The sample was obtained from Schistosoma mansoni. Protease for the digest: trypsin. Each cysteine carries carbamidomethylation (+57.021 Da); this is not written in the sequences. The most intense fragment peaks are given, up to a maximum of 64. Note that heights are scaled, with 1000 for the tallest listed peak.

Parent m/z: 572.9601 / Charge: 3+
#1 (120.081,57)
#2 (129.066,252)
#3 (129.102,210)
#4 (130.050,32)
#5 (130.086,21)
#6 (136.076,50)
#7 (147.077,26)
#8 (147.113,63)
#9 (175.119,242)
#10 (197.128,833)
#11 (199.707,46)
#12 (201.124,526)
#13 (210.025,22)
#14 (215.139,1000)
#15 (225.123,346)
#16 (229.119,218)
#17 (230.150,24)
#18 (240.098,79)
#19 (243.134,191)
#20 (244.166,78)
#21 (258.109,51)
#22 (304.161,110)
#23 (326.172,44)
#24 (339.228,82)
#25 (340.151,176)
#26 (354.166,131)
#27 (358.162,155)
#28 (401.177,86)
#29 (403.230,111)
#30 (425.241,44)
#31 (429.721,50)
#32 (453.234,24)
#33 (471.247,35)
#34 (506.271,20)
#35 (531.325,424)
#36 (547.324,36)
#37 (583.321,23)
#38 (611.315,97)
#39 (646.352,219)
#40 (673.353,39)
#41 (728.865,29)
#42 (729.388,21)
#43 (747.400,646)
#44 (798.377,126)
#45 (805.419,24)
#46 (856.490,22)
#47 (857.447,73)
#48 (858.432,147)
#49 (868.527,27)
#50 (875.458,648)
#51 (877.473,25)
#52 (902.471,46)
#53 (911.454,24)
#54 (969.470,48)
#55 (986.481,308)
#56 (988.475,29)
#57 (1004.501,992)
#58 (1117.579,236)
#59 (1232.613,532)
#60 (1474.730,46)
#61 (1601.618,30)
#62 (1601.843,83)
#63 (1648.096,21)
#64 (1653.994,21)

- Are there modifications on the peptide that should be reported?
  The answer is no.

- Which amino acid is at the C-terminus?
  The residue is arginine (R).

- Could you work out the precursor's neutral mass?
  The m/z less the proton mass (1.00728), all multiplied by 3, is 1715.858 Da.

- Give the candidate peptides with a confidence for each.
  1) EIEIDIEQTDKVER [99%]

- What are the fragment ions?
  175.119  y1
201.124  internal ID-CO
215.139  a2
225.123  b2-H2O
229.119  internal ID
240.098  internal EQ-H2O
243.134  b2
258.109  internal EQ
304.161  y2
340.151  internal EID-H2O
354.166  b3-H2O
358.162  internal EID
403.230  y3
429.721  y7-NH3^2
471.247  internal IEID
531.325  y4
646.352  y5
673.353  y11^2
728.865  y12-H2O^2
729.388  y6-H2O
747.400  y6
857.447  y7-H2O
858.432  y7-NH3
875.458  y7
986.481  y8-H2O
1004.501  y8
1117.579  y9
1232.613  y10
1474.730  y12

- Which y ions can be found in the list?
  y1, y2, y3, y4, y5, y6, y7, y8, y9, y10, y11 and y12.

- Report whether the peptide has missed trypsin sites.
  After K11; 1 in total.

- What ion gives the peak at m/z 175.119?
  Ion y1 is the peak at m/z 175.119: the last residue (R), charge 1+.

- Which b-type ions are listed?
  b2.